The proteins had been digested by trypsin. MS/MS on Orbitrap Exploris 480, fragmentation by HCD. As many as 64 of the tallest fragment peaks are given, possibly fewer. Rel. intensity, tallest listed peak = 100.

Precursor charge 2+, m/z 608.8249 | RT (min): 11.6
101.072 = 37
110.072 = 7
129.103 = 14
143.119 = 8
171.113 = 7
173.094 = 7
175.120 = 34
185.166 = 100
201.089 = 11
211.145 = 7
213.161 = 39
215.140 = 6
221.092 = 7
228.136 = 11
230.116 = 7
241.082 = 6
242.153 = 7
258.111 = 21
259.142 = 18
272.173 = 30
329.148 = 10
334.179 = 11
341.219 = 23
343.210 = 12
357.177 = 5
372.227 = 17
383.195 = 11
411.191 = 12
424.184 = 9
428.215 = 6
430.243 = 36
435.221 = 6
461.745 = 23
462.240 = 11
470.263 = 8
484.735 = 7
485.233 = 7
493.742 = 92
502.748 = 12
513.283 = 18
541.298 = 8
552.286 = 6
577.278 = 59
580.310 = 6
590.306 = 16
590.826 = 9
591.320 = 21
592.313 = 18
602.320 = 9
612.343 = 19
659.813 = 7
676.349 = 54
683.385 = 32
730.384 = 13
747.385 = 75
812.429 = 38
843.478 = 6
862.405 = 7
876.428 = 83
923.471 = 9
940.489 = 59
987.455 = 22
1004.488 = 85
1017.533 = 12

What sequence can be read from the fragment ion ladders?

Converting the precursor at m/z 608.8249 (2+) to neutral mass gives 1215.635 Da.

y ladder from the C-terminus, baseline water + proton = 19.018:
y1 175.120: +156.102 = R
y2 272.173: +97.053 = P
y3 343.210: +71.037 = A
y4 430.243: +87.033 = S
y5 577.278: +147.035 = M(+15.99)
y6 676.349: +99.071 = V
y7 747.385: +71.036 = A
y8 876.428: +129.043 = E
y9 1004.488: +128.060 = Q
The last y ion falls 212.15 short of MH+, which corresponds to possibly L/I + V (order not shown)

b series, read from the N-terminus, beginning at a proton (1.007):
b2 213.161: +212.154 = possibly L/I + V (order not shown)
b3 341.219: +128.058 = Q
b4 470.263: +129.044 = E
b5 541.298: +71.035 = A

What the steps support is {212.154}QEAVM[+15.9949]SAPR; they leave the rest open.

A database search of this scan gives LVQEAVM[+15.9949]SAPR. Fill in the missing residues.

212.154: LV, 212.152 by calculation
Calculated mass 1215.628 Da; observed 1215.635 Da.

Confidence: confident, 99%
Explained peaks: {"101.072": "Imm-Q", "143.119": "internal AV-CO", "171.113": "internal AV", "173.094": "internal EA-CO", "175.120": "y1", "185.166": "a2", "201.089": "internal EA", "213.161": "b2", "228.136": "internal VQ", "230.116": "internal QE-CO", "258.111": "internal QE", "272.173": "y2", "329.148": "internal QEA", "341.219": "b3", "343.210": "y3", "357.177": "internal VQE", "428.215": "internal VQEA", "430.243": "y4", "470.263": "b4", "493.742": "y9-H2O²⁺", "502.748": "y9²⁺", "513.283": "y5-CH4SO", "541.298": "b5", "552.286": "y10²⁺", "577.278": "y5", "676.349": "y6", "683.385": "y7-CH4SO", "747.385": "y7", "812.429": "y8-CH4SO", "876.428": "y8", "940.489": "y9-CH4SO", "987.455": "y9-NH3", "1004.488": "y9"}